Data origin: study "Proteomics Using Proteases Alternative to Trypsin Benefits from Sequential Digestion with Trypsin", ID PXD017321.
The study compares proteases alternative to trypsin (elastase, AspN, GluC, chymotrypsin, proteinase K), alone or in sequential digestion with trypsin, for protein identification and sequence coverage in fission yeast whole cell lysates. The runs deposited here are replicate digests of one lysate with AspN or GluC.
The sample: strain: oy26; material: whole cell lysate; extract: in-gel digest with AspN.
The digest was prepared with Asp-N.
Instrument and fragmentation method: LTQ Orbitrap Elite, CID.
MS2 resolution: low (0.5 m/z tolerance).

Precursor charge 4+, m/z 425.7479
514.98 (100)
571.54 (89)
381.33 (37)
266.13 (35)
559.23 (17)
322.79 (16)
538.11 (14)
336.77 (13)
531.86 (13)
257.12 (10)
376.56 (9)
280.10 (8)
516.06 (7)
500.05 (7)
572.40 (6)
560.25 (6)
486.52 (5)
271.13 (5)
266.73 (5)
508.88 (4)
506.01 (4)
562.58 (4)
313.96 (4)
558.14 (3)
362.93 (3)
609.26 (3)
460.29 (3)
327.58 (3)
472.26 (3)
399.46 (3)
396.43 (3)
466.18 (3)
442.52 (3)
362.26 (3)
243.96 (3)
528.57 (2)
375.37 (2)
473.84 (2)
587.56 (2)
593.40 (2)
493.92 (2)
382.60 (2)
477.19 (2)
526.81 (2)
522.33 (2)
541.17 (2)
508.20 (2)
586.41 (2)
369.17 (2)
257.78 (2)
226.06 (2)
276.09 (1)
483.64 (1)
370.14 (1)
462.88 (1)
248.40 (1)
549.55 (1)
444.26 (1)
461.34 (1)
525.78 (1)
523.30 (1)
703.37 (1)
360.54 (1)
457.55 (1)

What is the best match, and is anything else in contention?
DSRTVLGSKGIAKPLSA [99%]

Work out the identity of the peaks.
486.52 → y10^2
514.98 → y11^2
571.54 → y12^2
381.33 → y12^3
460.29 → b4
559.23 → b5
280.10 → b5^2
336.77 → b6^2
593.40 → b12^2
461.34 → b4 iso1
560.25 → b5 iso1